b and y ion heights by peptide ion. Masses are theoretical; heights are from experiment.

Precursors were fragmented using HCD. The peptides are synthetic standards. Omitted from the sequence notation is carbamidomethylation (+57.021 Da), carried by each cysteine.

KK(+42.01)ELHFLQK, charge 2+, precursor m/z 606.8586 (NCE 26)
147.113:52 <y1>;275.171:39 <y2>;299.208:25 <b2>;388.255:21 <y3>;413.235:11 <b6++>;428.250:8 <b3>;469.777:12 <b7++>;533.806:100 <b8++>;535.324:24 <y4>;541.334:7 <b4>;
542.811:80 <y8++>;672.383:12 <y5>;678.393:26 <b5>;785.467:24 <y6>;825.462:22 <b6>;914.509:50 <y7>;938.546:64 <b7>;1066.604:32 <b8>;1084.615:65 <y8>

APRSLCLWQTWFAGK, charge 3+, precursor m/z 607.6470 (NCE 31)
147.113:17 <y1>;204.134:18 <y2>;275.171:20 <y3>;325.198:2 <b3>;343.176:21 <b6++>;399.718:13 <b7++>;422.240:26 <y4>;492.758:28 <b8++>;525.314:13 <b5>;556.787:8 <b9++>;
608.319:39 <y5>;685.345:41 <b6>;709.367:68 <y6>;798.429:100 <b7>;837.425:59 <y7>;984.508:27 <b8>;1023.505:30 <y8>;1112.567:3 <b9>

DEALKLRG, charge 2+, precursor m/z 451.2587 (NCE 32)
232.140:8 <y2>;237.163:6 <y4++>;245.077:94 <b2>;293.705:12 <y5++>;316.114:44 <b3>;329.224:44 <y6++>;345.224:44 <y3>;393.745:19 <y7++>;413.743:3 <b7++>;429.198:2 <b4>;
473.319:97 <y4>;586.404:79 <y5>;657.441:100 <y6>;786.483:2 <y7>

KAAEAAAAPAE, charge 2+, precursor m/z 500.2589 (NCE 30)
148.060:26 <y1>;219.098:10 <y2>;271.176:2 <b3>;307.169:3 <b7++>;316.150:94 <y3>;342.687:8 <b8++>;387.187:9 <y4>;391.214:6 <b9++>;400.219:2 <b4>;471.256:7 <b5>;
542.293:10 <b6>;613.330:22 <b7>;684.367:100 <b8>;781.420:2 <b9>;852.457:15 <b10>

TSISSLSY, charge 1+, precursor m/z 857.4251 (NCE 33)
182.081:14 <y1>;189.087:41 <b2>;269.113:100 <y2>;302.171:36 <b3>;389.203:36 <b4>;476.235:15 <b5>

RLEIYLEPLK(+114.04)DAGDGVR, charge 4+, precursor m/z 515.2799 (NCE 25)
175.119:2 <y1>;331.209:6 <y3>;338.195:2 <b5++>;381.204:11 <y10+++>;394.737:3 <b6++>;399.235:4 <b3>;446.236:3 <y4>;459.258:2 <b7++>;466.233:4 <y8++>;503.257:8 <y5>;
512.319:20 <b4>;522.775:5 <y9++>;571.302:100 <y10++>;574.294:4 <y6>;635.823:5 <y11++>;675.382:38 <b5>;685.396:2 <b10++>;689.321:6 <y7>;692.365:4 <y12++>;788.466:23 <b6>;
917.509:11 <b7>;931.459:4 <y8>

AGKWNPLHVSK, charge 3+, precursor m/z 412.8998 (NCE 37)
129.066:13 <b2>;147.113:54 <y1>;222.124:3 <b4++>;234.145:82 <y2>;235.640:24 <y4++>;257.161:17 <b3>;279.145:17 <b5++>;292.182:2 <y5++>;327.672:3 <b6++>;333.213:51 <y3>;
340.708:17 <y6++>;384.214:12 <b7++>;443.240:28 <b4>;470.272:87 <y4>;557.283:100 <b5>;583.356:17 <y5>;654.336:10 <b6>;680.409:59 <y6>;767.420:9 <b7>;794.452:14 <y7>;
904.479:3 <b8>;980.531:3 <y8>

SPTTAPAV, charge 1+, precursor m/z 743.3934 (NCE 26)
185.092:3 <b2>;189.123:1 <y2>;286.140:3 <b3>;286.176:68 <y3>;357.213:17 <y4>;387.187:11 <b4>;458.225:100 <b5>;555.277:3 <b6>;626.314:10 <b7>;656.361:2 <y7>

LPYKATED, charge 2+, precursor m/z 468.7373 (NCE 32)
134.045:17 <y1>;211.144:6 <b2>;263.087:3 <y2>;364.135:2 <y3>;374.207:2 <b3>;412.195:100 <y7++>;435.172:3 <y4>;563.267:28 <y5>;674.387:1 <b6>;726.330:48 <y6>;
823.383:38 <y7>

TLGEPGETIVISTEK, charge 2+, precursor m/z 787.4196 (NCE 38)
147.113:13 <y1>;215.139:100 <b2>;272.160:73 <b3>;276.155:13 <y2>;377.203:17 <y3>;401.203:11 <b4>;464.235:48 <y4>;498.256:43 <b5>;577.319:43 <y5>;587.322:7 <y11++>;
676.388:40 <y6>;680.354:1 <y13++>;684.320:5 <b7>;789.472:14 <y7>;890.519:15 <y8>;1019.562:6 <y9>;1076.583:18 <y10>;1173.636:36 <y11>;1359.700:6 <y13>

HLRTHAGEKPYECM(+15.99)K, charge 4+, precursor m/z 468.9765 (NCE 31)
147.113:22 <y1>;251.150:22 <b2>;294.148:4 <y2>;323.183:30 <b5++>;344.190:9 <b9+++>;358.701:22 <b6++>;376.540:26 <b10+++>;387.212:30 <b7++>;422.172:70 <y6++>;430.895:13 <b11+++>;
451.733:96 <b8++>;454.179:13 <y3>;473.909:22 <b12+++>;508.299:13 <b4>;515.781:100 <b9++>;527.253:26 <b13+++>;541.585:13 <y13+++>;579.280:43 <y14+++>;614.770:17 <y10++>;645.358:13 <b5>;
683.300:13 <y11++>;710.360:13 <b12++>;746.285:35 <y5>;790.375:4 <b13++>;843.338:30 <y6>;902.459:26 <b8>

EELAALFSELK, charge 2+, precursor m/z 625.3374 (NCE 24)
147.113:10 <y1>;259.092:87 <b2>;260.197:11 <y2>;368.716:2 <y6++>;372.177:23 <b3>;389.239:7 <y3>;404.234:2 <y7++>;439.753:6 <y8++>;443.214:20 <b4>;476.271:31 <y4>;
496.295:9 <y9++>;514.251:14 <b5>;560.816:28 <y10++>;623.340:78 <y5>;627.335:15 <b6>;736.424:67 <y6>;774.403:4 <b7>;807.461:82 <y7>;861.435:3 <b8>;878.498:100 <y8>;
990.478:2 <b9>;991.582:87 <y9>;1103.562:3 <b10>;1120.625:3 <y10>